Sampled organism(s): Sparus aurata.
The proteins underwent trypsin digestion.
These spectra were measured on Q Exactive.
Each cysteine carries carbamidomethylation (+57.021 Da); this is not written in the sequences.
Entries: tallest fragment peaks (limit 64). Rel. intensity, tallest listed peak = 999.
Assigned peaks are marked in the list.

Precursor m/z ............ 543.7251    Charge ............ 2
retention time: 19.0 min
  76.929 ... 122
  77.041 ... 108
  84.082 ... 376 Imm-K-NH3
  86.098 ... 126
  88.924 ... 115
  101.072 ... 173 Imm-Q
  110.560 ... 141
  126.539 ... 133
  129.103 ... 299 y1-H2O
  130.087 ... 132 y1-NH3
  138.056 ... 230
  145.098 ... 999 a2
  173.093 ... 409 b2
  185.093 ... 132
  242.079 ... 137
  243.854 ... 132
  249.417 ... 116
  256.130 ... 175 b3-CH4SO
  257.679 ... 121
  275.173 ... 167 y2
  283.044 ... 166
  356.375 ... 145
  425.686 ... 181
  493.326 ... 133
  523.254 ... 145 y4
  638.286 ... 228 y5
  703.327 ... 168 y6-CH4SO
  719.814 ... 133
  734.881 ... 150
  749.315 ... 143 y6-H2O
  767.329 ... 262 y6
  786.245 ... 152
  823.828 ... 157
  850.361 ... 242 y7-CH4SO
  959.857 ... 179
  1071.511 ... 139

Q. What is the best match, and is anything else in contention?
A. TAM[Oxidation]EDTM[Oxidation]QK
Match confidence: 99%

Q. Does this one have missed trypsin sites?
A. None present.

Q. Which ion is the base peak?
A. Identity of m/z 145.098: a2 - the first 2 residues (TA), charge 1+, minus CO.